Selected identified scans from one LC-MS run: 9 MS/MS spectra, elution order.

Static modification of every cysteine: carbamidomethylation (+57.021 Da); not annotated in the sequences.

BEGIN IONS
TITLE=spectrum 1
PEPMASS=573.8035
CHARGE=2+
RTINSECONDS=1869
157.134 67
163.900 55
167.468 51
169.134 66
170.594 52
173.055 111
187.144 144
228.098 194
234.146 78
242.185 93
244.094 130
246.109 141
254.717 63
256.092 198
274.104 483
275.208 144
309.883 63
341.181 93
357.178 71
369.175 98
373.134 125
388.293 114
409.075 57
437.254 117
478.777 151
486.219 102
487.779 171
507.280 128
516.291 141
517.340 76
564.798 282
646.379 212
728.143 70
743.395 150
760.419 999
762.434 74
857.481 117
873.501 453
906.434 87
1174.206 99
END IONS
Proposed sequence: DGTINEELKK
Confidence in the match: 99%
Competing matches: none
Precursor mass error: -0.3 ppm
Intensity explained: 77%
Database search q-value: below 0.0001
Taxon: Aquifex aeolicus
Residues whose order the peaks leave open: none
Fragment ions: 760.42 [y6]; 274.10 [b3]; 873.50 [y7]; 564.80 [precursor-H2O 2+]; 646.38 [y5]; 256.09 [b3-H2O]; 487.78 [y8 2+]; 478.78 [y8-H2O 2+]; 743.40 [y6-NH3]; 275.21 [y2]; 516.29 [y9 2+]; 246.11 [a3]; 244.09 [internal-NE]; 507.28 [y9-H2O 2+]; 373.13 [internal-NEE]; 437.25 [y7 2+]; 388.29 [y3]; 173.06 [b2]; 486.22 [internal-INEE]; 369.18 [b4-H2O]; 242.19 [internal-LK]; 517.34 [y4]; 357.18 [internal-INE]

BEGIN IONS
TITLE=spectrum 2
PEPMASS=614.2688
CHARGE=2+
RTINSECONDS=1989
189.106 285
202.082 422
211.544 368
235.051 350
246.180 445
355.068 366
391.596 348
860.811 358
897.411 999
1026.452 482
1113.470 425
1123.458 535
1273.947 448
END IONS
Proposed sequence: NSENCDYVVK
Confidence in the match: 90%
Competing matches: none
Precursor mass error: -0.6 ppm
Intensity explained: 40%
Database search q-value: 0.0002
Taxon: Aquifex aeolicus
Residues whose order the peaks leave open: N1-S2, N4-V8, V9-K10
Fragment ions: 897.41 [y7]; 1026.45 [y8]; 246.18 [y2]; 202.08 [b2]

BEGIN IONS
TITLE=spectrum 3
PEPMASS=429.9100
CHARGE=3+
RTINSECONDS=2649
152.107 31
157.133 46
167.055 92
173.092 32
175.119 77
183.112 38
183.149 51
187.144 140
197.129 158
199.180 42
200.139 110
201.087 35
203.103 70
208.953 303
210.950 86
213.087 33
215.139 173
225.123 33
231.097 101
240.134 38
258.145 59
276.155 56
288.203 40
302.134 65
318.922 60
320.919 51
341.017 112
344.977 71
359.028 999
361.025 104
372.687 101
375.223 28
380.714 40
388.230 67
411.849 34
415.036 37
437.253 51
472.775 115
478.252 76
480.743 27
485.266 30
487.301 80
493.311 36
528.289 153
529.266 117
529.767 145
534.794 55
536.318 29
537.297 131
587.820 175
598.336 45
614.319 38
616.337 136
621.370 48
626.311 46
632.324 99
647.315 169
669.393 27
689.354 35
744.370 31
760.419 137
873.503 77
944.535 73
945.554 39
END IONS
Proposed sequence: LTEALKEQVEK
Confidence in the match: 99%
Competing matches: none
Precursor mass error: -0.0 ppm
Intensity explained: 31%
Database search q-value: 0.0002
Taxon: Aquifex aeolicus
Residues whose order the peaks leave open: E7-Q8, E10-K11
Fragment ions: 587.82 [y10 2+]; 215.14 [b2]; 197.13 [b2-H2O]; 528.29 [y9-H2O 2+]; 187.14 [a2]; 760.42 [y6]; 537.30 [y9 2+]; 472.78 [y8 2+]; 632.32 [y5]; 873.50 [y7]; 944.54 [y8]; 302.13 [internal-TEA]; 258.15 [y2-H2O]; 276.16 [y2]; 437.25 [y7 2+]; 380.71 [y6 2+]; 614.32 [y5-H2O]; 485.27 [y4-H2O]; 375.22 [y3]

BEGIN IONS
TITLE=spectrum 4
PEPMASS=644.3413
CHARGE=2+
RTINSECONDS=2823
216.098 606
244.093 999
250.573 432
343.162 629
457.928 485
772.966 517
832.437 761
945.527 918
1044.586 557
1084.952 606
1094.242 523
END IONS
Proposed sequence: NEVIDEKLAEK
Confidence in the match: 90%
Competing matches: none
Precursor mass error: -2.9 ppm
Intensity explained: 64%
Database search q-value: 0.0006
Taxon: Aquifex aeolicus
Residues whose order the peaks leave open: N1-E2, D5-K11
Fragment ions: 244.09 [b2]; 945.53 [y8]; 832.44 [y7]; 343.16 [b3]; 216.10 [a2]; 1044.59 [y9]

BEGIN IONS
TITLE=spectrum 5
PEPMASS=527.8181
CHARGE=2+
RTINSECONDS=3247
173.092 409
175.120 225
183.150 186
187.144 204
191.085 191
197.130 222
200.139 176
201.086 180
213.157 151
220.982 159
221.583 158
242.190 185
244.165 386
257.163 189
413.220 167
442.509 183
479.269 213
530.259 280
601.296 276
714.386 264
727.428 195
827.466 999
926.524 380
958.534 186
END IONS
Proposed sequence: KVILAGYYK
Confidence in the match: 99%
Competing matches: none
Precursor mass error: -0.6 ppm
Intensity explained: 36%
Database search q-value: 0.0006
Taxon: Aquifex aeolicus
Residues whose order the peaks leave open: G6-K9
Fragment ions: 827.47 [y7]; 926.52 [y8]; 530.26 [y4]; 601.30 [y5]; 714.39 [y6]

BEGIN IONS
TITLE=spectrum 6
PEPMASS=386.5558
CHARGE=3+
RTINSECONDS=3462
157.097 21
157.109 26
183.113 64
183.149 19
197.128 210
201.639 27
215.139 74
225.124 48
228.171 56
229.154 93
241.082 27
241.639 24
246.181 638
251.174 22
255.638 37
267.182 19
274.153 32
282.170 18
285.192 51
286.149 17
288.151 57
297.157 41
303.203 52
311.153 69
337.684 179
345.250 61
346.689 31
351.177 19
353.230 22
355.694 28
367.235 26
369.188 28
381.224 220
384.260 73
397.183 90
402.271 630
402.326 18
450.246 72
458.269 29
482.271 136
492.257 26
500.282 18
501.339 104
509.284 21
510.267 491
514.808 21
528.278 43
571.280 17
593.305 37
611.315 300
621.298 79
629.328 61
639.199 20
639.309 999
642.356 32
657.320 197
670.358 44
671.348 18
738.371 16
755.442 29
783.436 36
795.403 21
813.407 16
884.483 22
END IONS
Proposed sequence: ELREEVGVKV
Confidence in the match: 99%
Competing matches: none
Precursor mass error: +0.3 ppm
Intensity explained: 67%
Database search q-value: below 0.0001
Taxon: Aquifex aeolicus
Residues whose order the peaks leave open: R3-E4, K9-V10
Fragment ions: 639.31 [b5-H2O]; 246.18 [y2]; 402.27 [y4]; 510.27 [b4-H2O]; 381.22 [b3-H2O]; 657.32 [b5]; 501.34 [y5]; 229.15 [y2-NH3]; 215.14 [a2]; 384.26 [y4-H2O]; 345.25 [y3]; 629.33 [a5]; 228.17 [y2-H2O]; 285.19 [internal-GVK]; 225.12 [b2-H2O]; 528.28 [b4]; 255.64 [b4-H2O 2+]; 458.27 [y8 2+]; 201.64 [y4 2+]; 251.17 [y5 2+]; 795.40 [b7-H2O]; 157.10 [internal-VG]; 514.81 [y9 2+]; 500.28 [a4]; 286.15 [internal-RE]; 813.41 [b7]; 738.37 [b6-H2O]

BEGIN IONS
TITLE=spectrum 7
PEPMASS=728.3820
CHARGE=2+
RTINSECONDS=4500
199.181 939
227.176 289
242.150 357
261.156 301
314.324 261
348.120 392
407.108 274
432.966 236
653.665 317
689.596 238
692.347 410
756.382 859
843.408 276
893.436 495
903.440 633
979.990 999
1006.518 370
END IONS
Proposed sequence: IQAHLGEEGFLNK
Confidence in the match: 90%
Competing matches: none
Precursor mass error: -1.6 ppm
Intensity explained: 20%
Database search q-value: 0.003
Taxon: Aquifex aeolicus
Residues whose order the peaks leave open: I1-Q2, A3-H4, G6-L11, N12-K13
Fragment ions: 893.44 [y8]; 1006.52 [y9]; 242.15 [b2]; 261.16 [y2]

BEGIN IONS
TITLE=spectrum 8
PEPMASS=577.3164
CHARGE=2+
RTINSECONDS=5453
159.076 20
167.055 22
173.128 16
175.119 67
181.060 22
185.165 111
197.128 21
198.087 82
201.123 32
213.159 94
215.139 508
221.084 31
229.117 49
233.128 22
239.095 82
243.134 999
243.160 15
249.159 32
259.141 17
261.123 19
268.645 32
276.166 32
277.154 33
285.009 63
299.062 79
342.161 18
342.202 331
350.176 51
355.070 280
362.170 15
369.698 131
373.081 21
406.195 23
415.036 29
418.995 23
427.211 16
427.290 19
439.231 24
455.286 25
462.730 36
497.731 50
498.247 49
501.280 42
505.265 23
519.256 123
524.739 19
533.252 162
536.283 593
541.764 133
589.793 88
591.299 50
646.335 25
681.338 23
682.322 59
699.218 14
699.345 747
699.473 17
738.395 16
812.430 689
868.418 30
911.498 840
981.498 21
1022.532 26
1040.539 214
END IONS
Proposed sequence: IEVIYPYTR
Confidence in the match: 99%
Competing matches: none
Precursor mass error: +0.3 ppm
Intensity explained: 77%
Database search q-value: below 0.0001
Taxon: Aquifex aeolicus
Residues whose order the peaks leave open: none
Fragment ions: 243.13 [b2]; 911.50 [y7]; 699.35 [y5]; 812.43 [y6]; 536.28 [y4]; 215.14 [a2]; 342.20 [b3]; 1040.54 [y8]; 519.26 [y4-NH3]; 185.17 [internal-VI-CO]; 213.16 [internal-VI]; 175.12 [y1]; 682.32 [y5-NH3]; 350.18 [y5 2+]; 229.12 [internal-EV]; 277.15 [internal-IY]; 276.17 [y2]; 201.12 [internal-EV-CO]; 249.16 [internal-IY-CO]; 268.65 [y4 2+]; 1022.53 [y8-H2O]; 455.29 [b4]; 439.23 [y3]; 505.27 [internal-EVIY]; 681.34 [y5-H2O]; 233.13 [internal-YP-CO]; 427.29 [a4]; 261.12 [internal-YP]; 259.14 [y2-NH3]; 362.17 [internal-PYT]

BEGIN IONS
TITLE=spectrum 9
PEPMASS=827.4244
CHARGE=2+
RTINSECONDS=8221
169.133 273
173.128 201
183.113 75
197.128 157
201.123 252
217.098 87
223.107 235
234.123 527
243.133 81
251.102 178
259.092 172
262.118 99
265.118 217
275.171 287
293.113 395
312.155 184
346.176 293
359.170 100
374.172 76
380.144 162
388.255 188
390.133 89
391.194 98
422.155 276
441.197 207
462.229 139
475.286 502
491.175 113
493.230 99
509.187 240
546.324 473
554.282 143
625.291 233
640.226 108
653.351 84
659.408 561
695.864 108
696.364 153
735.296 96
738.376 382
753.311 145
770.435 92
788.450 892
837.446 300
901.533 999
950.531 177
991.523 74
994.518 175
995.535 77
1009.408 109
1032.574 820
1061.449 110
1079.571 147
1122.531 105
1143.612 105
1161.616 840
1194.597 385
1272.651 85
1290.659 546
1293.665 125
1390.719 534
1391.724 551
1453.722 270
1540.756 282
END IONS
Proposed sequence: ISYEEMLELASLGAK
Confidence in the match: 99%
Competing matches: none
Precursor mass error: +0.7 ppm
Intensity explained: 63%
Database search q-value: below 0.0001
Taxon: Aquifex aeolicus
Residues whose order the peaks leave open: G13-K15
Fragment ions: 901.53 [y9]; 788.45 [y8]; 1161.62 [y11]; 1032.57 [y10]; 659.41 [y7]; 1290.66 [y12]; 475.29 [y5]; 546.32 [y6]; 293.11 [internal-YE]; 346.18 [b3-H2O]; 275.17 [y3]; 1540.76 [y14]; 422.16 [internal-YEE]; 1453.72 [y13]; 201.12 [b2]; 509.19 [internal-SYEE]; 223.11 [internal-SY-CO]; 265.12 [internal-YE-CO]; 173.13 [a2]; 388.26 [y4]; 251.10 [internal-SY]; 259.09 [internal-EE]; 380.14 [internal-SYE]; 753.31 [b6]; 1143.61 [y11-H2O]; 493.23 [b4]; 735.30 [b6-H2O]; 770.44 [y8-H2O]; 390.13 [internal-EEM]; 1272.65 [y12-H2O]; 243.13 [internal-LE]; 374.17 [internal-EML]; 183.11 [b2-H2O]
Likely also present: NFPVDELVLYASER [z=2] - 262.12 [b2]; 359.17 [b3]; 391.19 [y3]; 462.23 [y4]; 625.29 [y5]; 738.38 [y6]; 837.45 [y7]; 950.53 [y8]; 1079.57 [y9]; 1194.60 [y10]; 1293.67 [y11]; 1390.72 [y12]

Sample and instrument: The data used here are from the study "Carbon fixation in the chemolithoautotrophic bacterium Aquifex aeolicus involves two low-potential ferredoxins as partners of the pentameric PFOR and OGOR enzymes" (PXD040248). Sampled organism(s): Aquifex aeolicus. Shotgun proteomic profiling of the chemolithoautotrophic hyperthermophile Aquifex aeolicus grown on hydrogen, thiosulfate and CO2, to check which carbon fixation enzymes (reverse TCA cycle, putative Wood-Ljungdahl-like pathway) are produced. These two runs are duplicate total-protein extracts prepared with the S-Trap method; there is no experimental contrast. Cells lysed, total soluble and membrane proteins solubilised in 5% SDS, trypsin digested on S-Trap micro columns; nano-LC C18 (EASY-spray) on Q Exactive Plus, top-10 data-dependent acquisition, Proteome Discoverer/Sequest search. Conditions of this sample: strain: VF5; material: cells; medium: SME mineral medium with H2/CO2 and thiosulfate; time: late exponential phase; extract: soluble fraction. Proteolysis: trypsin. Fragmentation method: HCD.